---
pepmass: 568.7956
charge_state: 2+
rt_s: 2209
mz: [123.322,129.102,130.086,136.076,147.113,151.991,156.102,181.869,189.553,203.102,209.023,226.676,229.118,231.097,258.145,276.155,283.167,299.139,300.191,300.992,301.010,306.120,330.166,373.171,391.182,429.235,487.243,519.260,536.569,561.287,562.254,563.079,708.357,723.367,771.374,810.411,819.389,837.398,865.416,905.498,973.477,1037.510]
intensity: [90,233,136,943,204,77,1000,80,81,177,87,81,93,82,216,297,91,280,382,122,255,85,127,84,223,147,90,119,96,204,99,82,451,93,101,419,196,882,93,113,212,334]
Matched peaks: 147.113: y(1) +K | 276.155: y(2) +E | 391.182: y(3) +D | 561.287: y(5) +GI | 708.357: y(6) +F | 837.398: y(7) +E | 1037.510: y(8) +K[Lactyl] | 519.260: y(8)^2+ | 300.191: b(2) +VK[Lactyl] | 429.235: b(3) +E | 129.102: y(1)-18 | 130.086: y(1)-17 | 258.145: y(2)-18 | 373.171: y(3)-18 | 487.243: y(4)-17 | 819.389: y(7)-18 | 283.167: b(2)-17 | 229.118: internal-ID | 330.166: internal-K[Lactyl]E
Possible identities:
  VK[Lactyl]EFGIDEK (highly likely, 90%)
Elemental formula: C51H81N11O18 | Calculated mass: 1135.5761 Da | Precursor mass error: +0.5 ppm | Matched intensity: 49% | Source protein: Glucose-6-phosphate isomerase (LOC113209585, A0A6J1SQ90) | Measured neutral mass: 1135.577 Da | Residues the ladder does not order: G5-I6

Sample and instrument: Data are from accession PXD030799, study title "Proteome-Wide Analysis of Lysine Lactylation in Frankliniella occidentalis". Source species: Frankliniella sp. BIOUG14947-G11. Sample conditions: material: whole insect; extract: anti-lactyllysine immunoaffinity enrichment. Digest: trypsin. Run on Q Exactive HF, fragmented with HCD.